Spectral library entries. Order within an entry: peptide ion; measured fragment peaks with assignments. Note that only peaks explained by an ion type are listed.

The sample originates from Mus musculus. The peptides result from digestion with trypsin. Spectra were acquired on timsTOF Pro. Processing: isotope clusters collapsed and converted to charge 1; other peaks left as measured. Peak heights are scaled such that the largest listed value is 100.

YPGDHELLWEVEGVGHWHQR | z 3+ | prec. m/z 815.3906
    [626.313,2] = y4+
    [763.380,1] = y5+
    [820.395,5] = y6+
    [925.440,1] = b8+
    [976.483,3] = y8+
    [1105.529,3] = y9+
    [1240.562,3] = b10+
    [1468.671,1] = b12+
    [1519.725,1] = y12+
    [1745.885,2] = y14+
    [1874.932,1] = y15+
    [2011.978,3] = y16+
    [2184.034,6] = y18+
    [2281.087,13] = y19+
    [2444.147,100] = parent+
Confidence: confident